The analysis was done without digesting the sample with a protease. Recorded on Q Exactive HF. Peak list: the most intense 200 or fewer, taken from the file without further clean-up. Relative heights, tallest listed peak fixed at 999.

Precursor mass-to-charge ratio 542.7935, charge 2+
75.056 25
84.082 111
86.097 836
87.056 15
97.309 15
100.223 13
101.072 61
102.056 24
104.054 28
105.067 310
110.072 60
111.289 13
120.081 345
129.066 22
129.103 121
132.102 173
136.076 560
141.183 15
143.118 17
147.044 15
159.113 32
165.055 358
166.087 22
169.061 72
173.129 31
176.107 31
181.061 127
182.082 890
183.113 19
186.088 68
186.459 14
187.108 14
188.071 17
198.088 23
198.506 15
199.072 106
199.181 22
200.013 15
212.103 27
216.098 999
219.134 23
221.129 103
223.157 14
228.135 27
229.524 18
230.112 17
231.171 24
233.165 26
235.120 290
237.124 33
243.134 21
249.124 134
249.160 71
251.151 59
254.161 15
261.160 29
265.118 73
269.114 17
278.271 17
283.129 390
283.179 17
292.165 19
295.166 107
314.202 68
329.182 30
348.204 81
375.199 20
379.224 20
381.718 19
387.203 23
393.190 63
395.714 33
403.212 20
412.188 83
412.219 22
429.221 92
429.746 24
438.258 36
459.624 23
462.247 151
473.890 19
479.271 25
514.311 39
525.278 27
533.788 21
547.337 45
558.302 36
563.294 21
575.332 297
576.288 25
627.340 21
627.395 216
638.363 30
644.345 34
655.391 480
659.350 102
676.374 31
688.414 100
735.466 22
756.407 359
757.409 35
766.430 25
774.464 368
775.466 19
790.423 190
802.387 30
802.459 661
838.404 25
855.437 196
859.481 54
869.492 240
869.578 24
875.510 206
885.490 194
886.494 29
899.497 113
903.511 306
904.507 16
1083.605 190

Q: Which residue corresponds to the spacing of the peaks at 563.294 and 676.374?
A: A residue mass of 113.084, that of leucine or isoleucine (L/I), matches the observed gap of 113.080.

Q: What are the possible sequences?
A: SQIPHLNLY (prob. 0.99)

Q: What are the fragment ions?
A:
- 182.082: y1+ +Y
- 295.166: y2+ +L
- 659.350: y5+ +HLN
- 756.407: y6+ +P
- 869.492: y7+ +I
- 216.098: b2+ +SQ
- 329.182: b3+ +I
- 563.294: b5+ +PH
- 676.374: b6+ +L
- 790.423: b7+ +N
- 395.714: b7++
- 903.511: b8+ +L
- 198.088: b2-H2O+
- 199.072: b2-NH3+
- 387.203: b7-NH3++
- 885.490: b8-H2O+
- 875.510: a8+
- 533.788: parent-H2O++
- 223.157: internal-HL-CO
- 228.135: internal-LN
- 235.120: internal-PH
- 251.151: internal-HL
- 348.204: internal-IPH
- 462.247: internal-PHLN
- 575.332: internal-PHLNL
- 86.097: Imm-L/I
- 87.056: Imm-N
- 101.072: Imm-Q
- 110.072: Imm-H
- 136.076: Imm-Y
- 757.409: y6+ isotope
- 886.494: b8-H2O+ isotope
- 904.507: b8+ isotope

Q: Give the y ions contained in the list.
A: y1, y2, y5, y6 and y7.

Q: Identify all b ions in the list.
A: b2, b3, b5, b6, b7 and b8.

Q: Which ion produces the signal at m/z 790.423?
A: You are looking at b7+ at m/z 790.423, which corresponds to the first 7 residues (SQIPHLN), charge 1+.